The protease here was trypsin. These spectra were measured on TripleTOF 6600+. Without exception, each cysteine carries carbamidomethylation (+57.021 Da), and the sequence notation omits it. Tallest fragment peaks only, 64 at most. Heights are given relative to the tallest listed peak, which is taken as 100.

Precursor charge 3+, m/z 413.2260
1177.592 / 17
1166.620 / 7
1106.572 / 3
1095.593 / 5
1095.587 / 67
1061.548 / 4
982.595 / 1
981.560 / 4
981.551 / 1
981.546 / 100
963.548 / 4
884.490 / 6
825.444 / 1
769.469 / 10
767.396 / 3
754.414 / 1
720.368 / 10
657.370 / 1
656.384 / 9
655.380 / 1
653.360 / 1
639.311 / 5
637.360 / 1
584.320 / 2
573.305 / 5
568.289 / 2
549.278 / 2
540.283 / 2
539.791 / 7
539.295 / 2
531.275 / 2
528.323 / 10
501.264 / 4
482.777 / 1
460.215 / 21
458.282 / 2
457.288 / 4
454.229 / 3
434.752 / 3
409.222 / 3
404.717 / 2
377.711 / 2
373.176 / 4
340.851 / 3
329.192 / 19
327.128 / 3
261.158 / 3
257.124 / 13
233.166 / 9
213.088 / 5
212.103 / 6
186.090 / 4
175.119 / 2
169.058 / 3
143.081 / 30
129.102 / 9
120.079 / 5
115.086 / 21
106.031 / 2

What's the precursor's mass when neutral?
1236.656 Da [(m/z − 1.00728) × 3].

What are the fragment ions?
175.119 -> y1+ +R | 329.192 -> y3+ +PG | 457.288 -> y4+ +K | 528.323 -> y5+ +A | 656.384 -> y6+ +Q | 769.469 -> y7+ +L | 884.490 -> y8+ +D | 981.546 -> y9+ +P | 1095.593 -> y10+ +N | 1166.620 -> y11+ +A | 143.081 -> b2+ +AA | 257.124 -> b3+ +N | 963.548 -> y9-H2O+ | 539.295 -> y10-H2O++ | 539.791 -> y10-NH3++ | 115.086 -> a2+ | 212.103 -> internal NP | 213.088 -> internal PD | 327.128 -> internal NPD | 454.229 -> internal PDLQ | 653.360 -> internal PDLQAK

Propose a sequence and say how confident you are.
AANPDLQAKPGR [almost certain]